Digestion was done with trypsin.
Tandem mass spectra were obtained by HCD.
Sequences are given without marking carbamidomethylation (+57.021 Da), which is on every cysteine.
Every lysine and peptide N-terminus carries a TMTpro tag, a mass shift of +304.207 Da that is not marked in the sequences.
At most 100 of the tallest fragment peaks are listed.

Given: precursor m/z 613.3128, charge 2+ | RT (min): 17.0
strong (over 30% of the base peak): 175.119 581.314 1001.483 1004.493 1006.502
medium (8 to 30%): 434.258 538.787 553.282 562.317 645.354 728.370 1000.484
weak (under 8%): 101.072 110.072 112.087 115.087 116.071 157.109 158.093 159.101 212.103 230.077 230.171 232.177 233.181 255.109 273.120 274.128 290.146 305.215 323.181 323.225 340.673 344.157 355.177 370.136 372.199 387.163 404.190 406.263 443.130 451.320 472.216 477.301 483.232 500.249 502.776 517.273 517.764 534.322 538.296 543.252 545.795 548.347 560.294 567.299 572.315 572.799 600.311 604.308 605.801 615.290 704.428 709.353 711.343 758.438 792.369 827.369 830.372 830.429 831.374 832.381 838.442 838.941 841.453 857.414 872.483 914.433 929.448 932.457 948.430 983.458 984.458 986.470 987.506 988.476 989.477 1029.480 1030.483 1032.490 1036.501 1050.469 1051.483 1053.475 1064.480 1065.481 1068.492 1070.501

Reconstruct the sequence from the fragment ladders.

Since the precursor at m/z 613.3128 has charge 2+, its neutral mass is 1224.611 Da.

y ions in order from the C-terminus, measured from water plus a proton (19.018):
y1 175.119: +156.101 = R
y2 290.146: +115.027 = D
y3 404.190: +114.044 = N
y4 517.273: +113.083 = L/I
y6 792.369: +275.096 = a gap consistent with M(+15.99) + Q
Between the last y ion and the whole peptide (MH+): 433.25 = E with the terminal +304.21

b ladder from the N-terminus, baseline proton = 1.007:
b1 434.258: +433.251 = E with the terminal +304.21
b2 562.317: +128.059 = Q
b3 709.353: +147.036 = M(+15.99)

The match is EQM(ox)INDR (calculated mass 1224.609 Da). Caveat: nothing in these steps tells L from I.

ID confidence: 99%
Annotated peaks: 101.07 = Q immonium | 112.09 = R-NH3 immonium | 157.11 = y_1-H2O | 158.09 = y_1-NH3 | 175.12 = y_1 | 273.12 = y_2-NH3 | 290.15 = y_2 | 305.22 = cleaved tag | 387.16 = y_3-NH3 | 404.19 = y_3 | 406.26 = a_1 | 434.26 = b_1 | 500.25 = y_4-NH3 | 517.27 = y_4 | 534.32 = a_2 | 562.32 = b_2 | 581.31 = p-CH4SO++ | 600.31 = y_5-CH4SO | 604.31 = p-H2O++ | 645.35 = b_3-CH4SO | 709.35 = b_3 | 728.37 = y_6-CH4SO | 758.44 = b_4-CH4SO | 792.37 = y_6 | 872.48 = b_5-CH4SO | 987.51 = b_6-CH4SO